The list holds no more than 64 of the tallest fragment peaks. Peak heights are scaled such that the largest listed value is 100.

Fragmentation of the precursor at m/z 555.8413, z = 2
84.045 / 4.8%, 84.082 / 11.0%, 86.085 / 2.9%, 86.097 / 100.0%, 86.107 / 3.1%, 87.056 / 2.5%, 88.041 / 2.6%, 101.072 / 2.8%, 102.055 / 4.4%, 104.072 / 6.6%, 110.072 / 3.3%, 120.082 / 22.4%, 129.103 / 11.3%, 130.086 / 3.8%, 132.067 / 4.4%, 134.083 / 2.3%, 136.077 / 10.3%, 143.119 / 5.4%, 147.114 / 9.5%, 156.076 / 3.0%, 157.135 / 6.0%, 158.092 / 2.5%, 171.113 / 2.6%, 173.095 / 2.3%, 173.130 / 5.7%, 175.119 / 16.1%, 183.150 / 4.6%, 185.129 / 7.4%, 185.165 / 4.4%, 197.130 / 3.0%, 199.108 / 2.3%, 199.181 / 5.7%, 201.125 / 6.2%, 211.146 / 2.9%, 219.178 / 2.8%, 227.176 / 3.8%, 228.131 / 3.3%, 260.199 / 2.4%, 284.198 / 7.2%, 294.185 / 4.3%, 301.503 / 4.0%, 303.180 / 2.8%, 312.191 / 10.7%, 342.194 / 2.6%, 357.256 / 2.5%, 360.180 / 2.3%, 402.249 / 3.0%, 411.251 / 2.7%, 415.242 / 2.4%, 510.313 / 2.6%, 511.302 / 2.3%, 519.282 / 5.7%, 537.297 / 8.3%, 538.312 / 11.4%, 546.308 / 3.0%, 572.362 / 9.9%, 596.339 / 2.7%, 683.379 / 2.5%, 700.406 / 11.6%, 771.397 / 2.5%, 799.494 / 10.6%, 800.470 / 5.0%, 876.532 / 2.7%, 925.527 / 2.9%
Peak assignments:
175.12  y1
303.18  y3
402.25  y4
572.36  y6
700.41  y7
799.49  y8
199.11  b2
312.19  b3
596.34  b6
158.09  y1-NH3
683.38  y7-NH3
342.19  y7-NH3 2+
294.19  b3-H2O
171.11  a2
284.20  a3
84.05  imm. Q-NH3
86.10  imm. L/I
101.07  imm. Q
Possible sequences:
1) [Formyl]-LGIVQGIVGAR, 0.85
2) other, 0.15
PTMs: formylation on the N-terminus; Formula: C49H87N15O14; Theoretical neutral mass: 1109.6557 Da; Mass error: +11.1 ppm; Share of listed intensity explained: 46%; Bonds covered: 8 of 10; Protein's organism: Homo sapiens; Precursor neutral mass: 1109.668 Da

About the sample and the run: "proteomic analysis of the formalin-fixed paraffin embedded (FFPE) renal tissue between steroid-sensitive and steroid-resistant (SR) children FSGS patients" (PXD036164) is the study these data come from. Material from Homo sapiens was analysed. Sample details: material: kidney biopsy, formalin-fixed paraffin-embedded; clinical group: focal segmental glomerulosclerosis (children). Digestion was done with trypsin. Tandem mass spectra were obtained on Q Exactive HF by means of HCD fragmentation.